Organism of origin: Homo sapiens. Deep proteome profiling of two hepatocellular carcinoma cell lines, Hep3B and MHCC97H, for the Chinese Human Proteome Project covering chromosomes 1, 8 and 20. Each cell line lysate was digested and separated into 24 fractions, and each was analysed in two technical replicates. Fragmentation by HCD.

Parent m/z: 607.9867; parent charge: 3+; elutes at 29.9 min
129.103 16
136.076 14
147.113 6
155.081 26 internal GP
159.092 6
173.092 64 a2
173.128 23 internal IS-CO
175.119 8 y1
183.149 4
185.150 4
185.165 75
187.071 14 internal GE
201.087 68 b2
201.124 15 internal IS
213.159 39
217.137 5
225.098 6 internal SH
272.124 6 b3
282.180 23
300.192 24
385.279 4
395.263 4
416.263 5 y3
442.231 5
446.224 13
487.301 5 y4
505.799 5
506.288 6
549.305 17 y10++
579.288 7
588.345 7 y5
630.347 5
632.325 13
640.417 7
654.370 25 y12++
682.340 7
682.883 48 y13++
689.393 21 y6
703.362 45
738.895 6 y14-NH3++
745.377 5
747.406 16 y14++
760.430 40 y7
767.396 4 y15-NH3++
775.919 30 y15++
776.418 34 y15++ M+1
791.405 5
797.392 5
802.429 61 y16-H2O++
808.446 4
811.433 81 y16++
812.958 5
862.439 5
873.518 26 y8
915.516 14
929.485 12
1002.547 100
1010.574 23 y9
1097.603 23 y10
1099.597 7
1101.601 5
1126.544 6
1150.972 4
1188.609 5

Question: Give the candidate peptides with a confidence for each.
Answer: AEAGEGPISHLATTALQR
Estimated confidence: almost certain, 99%
Close rivals: none

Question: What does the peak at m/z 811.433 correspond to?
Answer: m/z 811.433, ion y16++, the last 16 residues (AGEGPISHLATTALQR), charge 2+.

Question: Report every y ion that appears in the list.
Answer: y1, y3, y4, y5, y6, y7, y8, y9, y10, y12, y13, y14, y15 and y16.

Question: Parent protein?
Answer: Microsomal triglyceride transfer protein large subunit (MTTP, P55157), residues 493 to 510.